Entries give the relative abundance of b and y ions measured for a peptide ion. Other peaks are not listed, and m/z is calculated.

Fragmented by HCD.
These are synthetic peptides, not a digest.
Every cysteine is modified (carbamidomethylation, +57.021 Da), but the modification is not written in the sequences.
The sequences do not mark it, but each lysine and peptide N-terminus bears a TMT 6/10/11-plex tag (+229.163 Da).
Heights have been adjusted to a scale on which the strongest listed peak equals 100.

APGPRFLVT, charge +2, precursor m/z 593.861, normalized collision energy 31
m/z 886.515 I 100 [y8]
m/z 534.332 I 54 [b8++]
m/z 301.207 I 50 [b1]
m/z 484.798 I 17 [b7++]
m/z 354.721 I 15 [b5++]
m/z 428.256 I 6 [b6++]
m/z 455.282 I 5 [b3]
m/z 968.588 I 5 [b7]
m/z 789.462 I 4 [y7]
m/z 219.134 I 3 [y2]
m/z 1067.656 I 3 [b8]
m/z 120.066 I 2 [y1]
m/z 443.761 I 2 [y8++]

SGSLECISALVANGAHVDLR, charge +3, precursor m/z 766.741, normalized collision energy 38
m/z 288.203 I 100 [y2]
m/z 703.382 I 85 [b5]
m/z 863.413 I 59 [b6]
m/z 952.496 I 48 [y9]
m/z 574.340 I 36 [b4]
m/z 1051.564 I 29 [y10]
m/z 881.459 I 26 [y8]
m/z 767.416 I 21 [y7]
m/z 1134.566 I 21 [b9]
m/z 461.256 I 13 [b3]
m/z 1322.718 I 13 [y13]
m/z 175.119 I 12 [y1]
m/z 639.357 I 12 [y5]
m/z 1063.529 I 11 [b8]
m/z 1164.648 I 11 [y11]
m/z 976.497 I 10 [b7]
m/z 403.230 I 8 [y3]
m/z 1247.650 I 8 [b10]
m/z 320.182 I 6 [y5++]
m/z 502.298 I 6 [y4]
m/z 710.394 I 6 [y6]
m/z 1235.686 I 6 [y12]
m/z 948.496 I 5 [b17++]
m/z 317.202 I 3 [b1]
m/z 441.233 I 3 [y8++]
m/z 476.752 I 3 [y9++]
m/z 526.286 I 3 [y10++]
m/z 1346.719 I 3 [b11]
m/z 384.212 I 2 [y7++]
m/z 991.510 I 2 [y19++]
m/z 1006.009 I 2 [b18++]
m/z 374.224 I 1 [b2]
m/z 582.828 I 1 [y11++]

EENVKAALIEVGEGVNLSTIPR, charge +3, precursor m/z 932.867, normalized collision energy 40
m/z 600.853 I 100 [b7++]
m/z 657.395 I 81 [b8++]
m/z 778.458 I 55 [b10++]
m/z 565.335 I 45 [b6++]
m/z 1142.616 I 34 [y11]
m/z 529.816 I 31 [b5++]
m/z 713.937 I 31 [b9++]
m/z 956.552 I 28 [y9]
m/z 272.172 I 27 [y2]
m/z 602.298 I 24 [b3]
m/z 1241.685 I 23 [y12]
m/z 1370.727 I 19 [y13]
m/z 359.213 I 18 [b1]
m/z 701.367 I 16 [b4]
m/z 488.255 I 15 [b2]
m/z 949.535 I 15 [b14++]
m/z 827.993 I 13 [b11++]
m/z 175.119 I 12 [y1]
m/z 1483.812 I 12 [y14]
m/z 800.462 I 11 [y7]
m/z 573.336 I 10 [y5]
m/z 856.503 I 9 [b12++]
m/z 921.025 I 9 [b13++]
m/z 1085.595 I 8 [y10]
m/z 385.256 I 7 [y3]
m/z 686.420 I 7 [y6]
m/z 1129.662 I 7 [b6]
m/z 1596.896 I 7 [y15]
m/z 486.303 I 6 [y4]
m/z 1058.625 I 6 [b5]
m/z 1667.933 I 6 [y16]
m/z 1200.699 I 5 [b7]
m/z 1313.783 I 5 [b8]
m/z 899.531 I 4 [y8]
m/z 1311.741 I 4 [b21++]
m/z 999.070 I 3 [b15++]
m/z 1048.617 I 3 [y18++]
m/z 1056.091 I 3 [b16++]
m/z 1738.970 I 3 [y17]
m/z 1112.633 I 2 [b17++]
m/z 1555.910 I 2 [b10]

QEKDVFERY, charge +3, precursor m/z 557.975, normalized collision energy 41
m/z 480.282 I 100 [b4++]
m/z 713.362 I 31 [y5]
m/z 529.816 I 29 [b5++]
m/z 667.871 I 23 [b7++]
m/z 603.350 I 18 [b6++]
m/z 120.081 I 16 [immonium F]
m/z 338.182 I 15 [y2]
m/z 358.229 I 11 [b1]
m/z 487.271 I 9 [b2]
m/z 182.081 I 7 [y1]
m/z 614.293 I 7 [y4]
m/z 828.389 I 5 [y6]
m/z 422.768 I 4 [b3++]
m/z 593.327 I 4 [y7++]
m/z 467.225 I 3 [y3]
m/z 657.848 I 3 [y8++]
m/z 959.556 I 2 [b4]

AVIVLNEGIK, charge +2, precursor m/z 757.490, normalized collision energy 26
m/z 400.276 I 100 [b2]
m/z 513.360 I 97 [b3]
m/z 612.428 I 87 [b4]
m/z 376.276 I 80 [y1]
m/z 546.381 I 69 [y3]
m/z 789.467 I 67 [y5]
m/z 301.207 I 66 [b1]
m/z 902.551 I 64 [y6]
m/z 725.512 I 54 [b5]
m/z 1001.619 I 52 [y7]
m/z 1114.703 I 42 [y8]
m/z 968.598 I 31 [b7]
m/z 675.424 I 24 [y4]
m/z 1213.772 I 23 [y9]
m/z 839.555 I 19 [b6]
m/z 1138.703 I 18 [b9]
m/z 1025.619 I 14 [b8]
m/z 489.360 I 12 [y2]

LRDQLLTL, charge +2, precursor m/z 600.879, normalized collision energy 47
m/z 371.724 I 100 [b4++]
m/z 614.382 I 71 [b3]
m/z 233.150 I 37 [y2]
m/z 428.266 I 31 [b5++]
m/z 132.102 I 27 [y1]
m/z 343.254 I 27 [b1]
m/z 742.441 I 27 [b4]
m/z 855.525 I 17 [b5]
m/z 499.355 I 12 [b2]
m/z 484.808 I 8 [b6++]
m/z 535.332 I 5 [b7++]

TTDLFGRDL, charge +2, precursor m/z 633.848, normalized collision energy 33
m/z 547.292 I 100 [b3]
m/z 720.404 I 60 [y6]
m/z 568.301 I 57 [b8++]
m/z 660.377 I 35 [b4]
m/z 510.787 I 32 [b7++]
m/z 807.445 I 18 [b5]
m/z 247.129 I 15 [y2]
m/z 607.320 I 15 [y5]
m/z 331.218 I 14 [b1]
m/z 936.479 I 8 [y8]
m/z 864.466 I 6 [b6]
m/z 432.266 I 4 [b2]
m/z 460.251 I 4 [y4]
m/z 835.431 I 4 [y7]
m/z 132.102 I 3 [y1]
m/z 403.230 I 1 [y3]

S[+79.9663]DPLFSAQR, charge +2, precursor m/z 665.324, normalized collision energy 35
m/z 818.452 I 100 [y7]
m/z 175.119 I 48 [y1]
m/z 512.195 I 31 [b2]
m/z 397.169 I 11 [b1]
m/z 608.315 I 9 [y5]
m/z 461.247 I 8 [y4]
m/z 722.332 I 8 [b4]
m/z 933.479 I 7 [y8]
m/z 374.215 I 4 [y3]
m/z 303.178 I 3 [y2]
m/z 609.248 I 2 [b3]
m/z 721.399 I 2 [y6]
m/z 869.401 I 2 [b5]

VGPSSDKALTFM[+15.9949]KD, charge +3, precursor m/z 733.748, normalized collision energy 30
m/z 714.420 I 100 [y8++]
m/z 772.404 I 75 [b6]
m/z 329.239 I 62 [b1]
m/z 657.395 I 50 [b9++]
m/z 707.919 I 50 [b10++]
m/z 936.003 I 38 [y13++]
m/z 386.260 I 25 [b2]
m/z 565.335 I 25 [b7++]
m/z 600.853 I 25 [b8++]
m/z 781.453 I 12 [b11++]
m/z 907.492 I 12 [y12++]

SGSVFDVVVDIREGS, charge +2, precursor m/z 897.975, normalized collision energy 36
m/z 561.299 I 100 [y5]
m/z 822.419 I 33 [b6]
m/z 461.256 I 17 [b3]
m/z 560.324 I 14 [b4]
m/z 921.488 I 12 [b7]
m/z 1234.652 I 11 [b10]
m/z 973.531 I 10 [y9]
m/z 1235.627 I 10 [y11]
m/z 317.202 I 7 [b1]
m/z 1020.556 I 7 [b8]
m/z 707.393 I 5 [b5]
m/z 374.224 I 4 [b2]
m/z 448.215 I 4 [y4]
m/z 676.326 I 3 [y6]
m/z 752.422 I 2 [b12++]
m/z 775.394 I 2 [y7]
m/z 874.463 I 2 [y8]
m/z 1088.558 I 2 [y10]
m/z 1119.625 I 2 [b9]
m/z 816.943 I 1 [b13++]

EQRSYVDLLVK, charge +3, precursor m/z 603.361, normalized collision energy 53
m/z 554.285 I 100 [b7++]
m/z 376.276 I 81 [y1]
m/z 359.213 I 59 [b1]
m/z 475.344 I 50 [y2]
m/z 487.271 I 35 [b2]
m/z 322.190 I 28 [b3++]
m/z 1107.563 I 23 [b7]
m/z 588.428 I 16 [y3]
m/z 447.238 I 12 [b5++]
m/z 365.706 I 11 [b4++]
m/z 496.772 I 6 [b6++]
m/z 701.512 I 6 [y4]
m/z 610.827 I 5 [b8++]
m/z 643.372 I 5 [b3]
m/z 730.405 I 3 [b4]
m/z 992.536 I 3 [b6]

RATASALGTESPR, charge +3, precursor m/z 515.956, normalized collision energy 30
m/z 646.315 I 100 [y6]
m/z 594.333 I 55 [b10++]
m/z 450.777 I 51 [b7++]
m/z 394.235 I 45 [b6++]
m/z 359.204 I 36 [y3]
m/z 787.462 I 29 [b6]
m/z 637.849 I 28 [b11++]
m/z 479.288 I 23 [b8++]
m/z 759.400 I 23 [y7]
m/z 589.294 I 22 [y5]
m/z 175.119 I 19 [y1]
m/z 488.246 I 19 [y4]
m/z 529.811 I 18 [b9++]
m/z 358.716 I 14 [b5++]
m/z 830.437 I 10 [y8]
m/z 272.172 I 9 [y2]
m/z 917.469 I 8 [y9]
m/z 386.271 I 7 [b1]
m/z 716.425 I 6 [b5]
m/z 686.375 I 5 [b12++]
m/z 900.546 I 5 [b7]
m/z 957.568 I 5 [b8]
m/z 229.158 I 4 [b2++]
m/z 295.151 I 4 [y5++]
m/z 315.200 I 4 [b4++]
m/z 279.682 I 3 [b3++]
m/z 988.506 I 3 [y10]
m/z 1089.553 I 3 [y11]
m/z 193.639 I 2 [b1++]

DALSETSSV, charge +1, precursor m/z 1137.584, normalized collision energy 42
m/z 345.197 I 100 [b1]
m/z 416.234 I 71 [b2]
m/z 529.318 I 29 [b3]
m/z 616.350 I 17 [b4]
m/z 745.393 I 8 [b5]
m/z 205.118 I 2 [y2]
m/z 846.441 I 2 [b6]